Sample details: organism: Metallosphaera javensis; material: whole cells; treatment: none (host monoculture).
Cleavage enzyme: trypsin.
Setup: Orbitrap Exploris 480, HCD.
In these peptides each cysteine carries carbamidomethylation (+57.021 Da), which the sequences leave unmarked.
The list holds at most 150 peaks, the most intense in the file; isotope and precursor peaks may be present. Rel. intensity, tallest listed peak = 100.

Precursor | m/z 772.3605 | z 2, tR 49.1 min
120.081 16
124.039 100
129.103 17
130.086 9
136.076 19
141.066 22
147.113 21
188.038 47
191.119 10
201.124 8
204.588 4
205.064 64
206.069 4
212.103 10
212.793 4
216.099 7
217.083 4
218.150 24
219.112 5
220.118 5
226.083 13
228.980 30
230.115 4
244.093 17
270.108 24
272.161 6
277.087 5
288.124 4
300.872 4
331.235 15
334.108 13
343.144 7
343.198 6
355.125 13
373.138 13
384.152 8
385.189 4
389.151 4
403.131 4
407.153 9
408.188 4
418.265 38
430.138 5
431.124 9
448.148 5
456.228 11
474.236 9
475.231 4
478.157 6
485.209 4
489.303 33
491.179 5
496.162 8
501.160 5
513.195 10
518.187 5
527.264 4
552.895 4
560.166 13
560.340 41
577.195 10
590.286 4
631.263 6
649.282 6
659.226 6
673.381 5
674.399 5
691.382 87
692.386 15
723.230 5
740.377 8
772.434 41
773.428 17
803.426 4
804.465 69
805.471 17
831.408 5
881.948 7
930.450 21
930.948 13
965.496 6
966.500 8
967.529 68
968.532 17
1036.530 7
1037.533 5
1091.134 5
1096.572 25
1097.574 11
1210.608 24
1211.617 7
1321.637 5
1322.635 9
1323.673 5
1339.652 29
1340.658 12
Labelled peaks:
y1-H2O: 129.103
y1-NH3: 130.086
imm(Y): 136.076
b2-CH4SO: 141.066
y1: 147.113
y2-NH3: 201.124
b2: 205.064
b2 iso1: 206.069
internal AAS-H2O: 212.103
internal EN-CO: 216.099
y2: 218.150
internal EN-H2O: 226.083
internal AAS: 230.115
internal EN: 244.093
b3-CH4SO: 270.108
internal ASL: 272.161
internal M[Oxidation]E: 277.087
y3: 331.235
b3: 334.108
internal AASL: 343.198
internal ENE-H2O: 355.125
internal ENE: 373.138
b4-CH4SO: 384.152
internal NEY: 407.153
y4: 418.265
b4-H2O: 430.138
b4-NH3: 431.124
b4: 448.148
y5: 489.303
b5-CH4SO: 513.195
b5-NH3: 560.166
y6: 560.340
b5: 577.195
y7: 691.382
y7 iso1: 692.386
b6-NH3: 723.230
y8: 804.465
y8 iso1: 805.471
y9: 967.529
y9 iso1: 968.532
y10: 1096.572
y10 iso1: 1097.574
y11: 1210.608
y11 iso1: 1211.617
y12-H2O: 1321.637
y12-NH3: 1322.635
y12: 1339.652
y12 iso1: 1340.658
Possible identities:
* GM[Oxidation]ENEYIMAASLAK 99%
Theoretical neutral mass: 1542.7058 Da; Share of listed intensity explained: 64%; Observed mass: 1542.706 Da; Order not fixed by the main ion series: G1-M2